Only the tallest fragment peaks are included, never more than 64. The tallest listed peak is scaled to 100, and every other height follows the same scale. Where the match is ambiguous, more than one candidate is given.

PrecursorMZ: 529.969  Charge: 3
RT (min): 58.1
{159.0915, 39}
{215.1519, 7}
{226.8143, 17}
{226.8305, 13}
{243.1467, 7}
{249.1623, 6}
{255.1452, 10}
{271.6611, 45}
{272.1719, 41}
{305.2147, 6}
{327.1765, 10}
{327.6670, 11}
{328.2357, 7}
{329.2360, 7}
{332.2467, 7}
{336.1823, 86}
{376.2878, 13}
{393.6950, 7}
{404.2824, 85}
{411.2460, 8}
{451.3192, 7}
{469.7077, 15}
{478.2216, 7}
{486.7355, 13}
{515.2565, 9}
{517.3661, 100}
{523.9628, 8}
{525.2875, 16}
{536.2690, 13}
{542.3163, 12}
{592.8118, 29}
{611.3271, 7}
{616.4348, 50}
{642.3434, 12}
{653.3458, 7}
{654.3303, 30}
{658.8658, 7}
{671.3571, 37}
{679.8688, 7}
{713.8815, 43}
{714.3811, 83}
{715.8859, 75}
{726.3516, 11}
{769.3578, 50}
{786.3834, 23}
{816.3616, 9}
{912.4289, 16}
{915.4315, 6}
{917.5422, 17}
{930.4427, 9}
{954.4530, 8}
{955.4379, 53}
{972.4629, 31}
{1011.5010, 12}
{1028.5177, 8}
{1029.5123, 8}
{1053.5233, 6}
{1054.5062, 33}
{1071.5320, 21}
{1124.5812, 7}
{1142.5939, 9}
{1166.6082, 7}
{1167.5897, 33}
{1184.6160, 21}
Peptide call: (+304.21)-VIVWDENRPR, probability 99%
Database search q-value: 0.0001
Taxon: Bdellovibrio bacteriovorus
Fragment matches:
{159.0915, 39} "W immonium"
{215.1519, 7} "unassigned"
{226.8143, 17} "unassigned"
{226.8305, 13} "unassigned"
{243.1467, 7} "unassigned"
{249.1623, 6} "unassigned"
{255.1452, 10} "y2-NH3+"
{271.6611, 45} "y4++"
{272.1719, 41} "y2+"
{305.2147, 6} "cleaved tag"
{327.1765, 10} "y5-H2O++"
{327.6670, 11} "y5-NH3++"
{328.2357, 7} "unassigned"
{329.2360, 7} "unassigned"
{332.2467, 7} "unassigned"
{336.1823, 86} "y5++"
{376.2878, 13} "a1+"
{393.6950, 7} "y6++"
{404.2824, 85} "b1+"
{411.2460, 8} "y3-NH3+"
{451.3192, 7} "unassigned"
{469.7077, 15} "unassigned"
{478.2216, 7} "y7-NH3++"
{486.7355, 13} "y7++"
{515.2565, 9} "unassigned"
{517.3661, 100} "b2+"
{523.9628, 8} "p-H2O+++"
{525.2875, 16} "y4-NH3+"
{536.2690, 13} "y8++"
{542.3163, 12} "y4+"
{592.8118, 29} "y9++"
{611.3271, 7} "unassigned"
{616.4348, 50} "b3+"
{642.3434, 12} "unassigned"
{653.3458, 7} "y5-H2O+"
{654.3303, 30} "y5-NH3+"
{658.8658, 7} "b8++"
{671.3571, 37} "y5+"
{679.8688, 7} "unassigned"
{713.8815, 43} "unassigned"
{714.3811, 83} "unassigned"
{715.8859, 75} "unassigned"
{726.3516, 11} "unassigned"
{769.3578, 50} "y6-NH3+"
{786.3834, 23} "y6+"
{816.3616, 9} "unassigned"
{912.4289, 16} "unassigned"
{915.4315, 6} "unassigned"
{917.5422, 17} "b5+"
{930.4427, 9} "unassigned"
{954.4530, 8} "y7-H2O+"
{955.4379, 53} "y7-NH3+"
{972.4629, 31} "y7+"
{1011.5010, 12} "unassigned"
{1028.5177, 8} "unassigned"
{1029.5123, 8} "unassigned"
{1053.5233, 6} "y8-H2O+"
{1054.5062, 33} "y8-NH3+"
{1071.5320, 21} "y8+"
{1124.5812, 7} "unassigned"
{1142.5939, 9} "unassigned"
{1166.6082, 7} "y9-H2O+"
{1167.5897, 33} "y9-NH3+"
{1184.6160, 21} "y9+"

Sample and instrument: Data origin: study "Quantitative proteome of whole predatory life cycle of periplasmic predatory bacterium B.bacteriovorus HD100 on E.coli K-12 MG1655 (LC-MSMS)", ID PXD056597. The sample was obtained from Bdellovibrio bacteriovorus HD100. Sample conditions: strain: HD100 and K-12 MG1655; material: cell pellet; genotype: wild type; medium: Ca/HEPES buffer. Proteins were digested with trypsin. Acquired on Orbitrap Fusion Lumos.